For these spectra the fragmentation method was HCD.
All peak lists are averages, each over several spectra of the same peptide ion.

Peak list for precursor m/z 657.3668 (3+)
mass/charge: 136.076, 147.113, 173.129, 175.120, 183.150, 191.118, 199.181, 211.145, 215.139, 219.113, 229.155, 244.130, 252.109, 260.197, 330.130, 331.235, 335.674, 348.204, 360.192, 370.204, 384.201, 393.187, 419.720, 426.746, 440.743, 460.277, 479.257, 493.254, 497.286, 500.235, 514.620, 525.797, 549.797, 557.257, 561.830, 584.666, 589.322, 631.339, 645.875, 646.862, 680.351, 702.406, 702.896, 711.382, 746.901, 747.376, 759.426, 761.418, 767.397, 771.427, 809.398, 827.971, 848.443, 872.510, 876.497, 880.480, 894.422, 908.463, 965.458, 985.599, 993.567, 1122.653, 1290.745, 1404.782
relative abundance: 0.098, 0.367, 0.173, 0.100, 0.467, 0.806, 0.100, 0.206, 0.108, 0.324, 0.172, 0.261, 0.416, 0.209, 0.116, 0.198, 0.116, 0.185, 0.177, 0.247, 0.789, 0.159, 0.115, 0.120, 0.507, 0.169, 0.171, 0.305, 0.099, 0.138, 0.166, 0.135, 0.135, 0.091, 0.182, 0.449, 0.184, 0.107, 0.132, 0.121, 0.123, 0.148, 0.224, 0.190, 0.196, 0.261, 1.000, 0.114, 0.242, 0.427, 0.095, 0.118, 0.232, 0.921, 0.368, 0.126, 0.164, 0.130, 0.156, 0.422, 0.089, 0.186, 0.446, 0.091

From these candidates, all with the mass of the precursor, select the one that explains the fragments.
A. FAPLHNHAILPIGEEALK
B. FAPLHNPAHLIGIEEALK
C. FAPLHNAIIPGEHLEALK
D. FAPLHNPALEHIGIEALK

Answer: B, FAPLHNPAHLIGIEEALK.

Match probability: 99%
Peaks accounted for: y7 (759.43), y8 (872.51), a2 (191.12), internal PL-CO (183.15), y16+++ (584.67), y12 (1290.75), y14++ (771.43), y9 (985.60), internal HN (252.11), y16++ (876.50), y1 (147.11), b2 (219.11), b9++ (493.25), b8 (848.44), y13++ (702.90), y2 (260.20), internal PL (211.15), y3 (331.24), b14-H2O++ (746.90), y10 (1122.65), internal PLH (348.20), y5 (589.32), y10++ (561.83), y4 (460.28), y6 (702.41), b10++ (549.80), y12++ (645.88), b6 (680.35), y15++ (827.97), internal EEA (330.13), y13 (1404.78)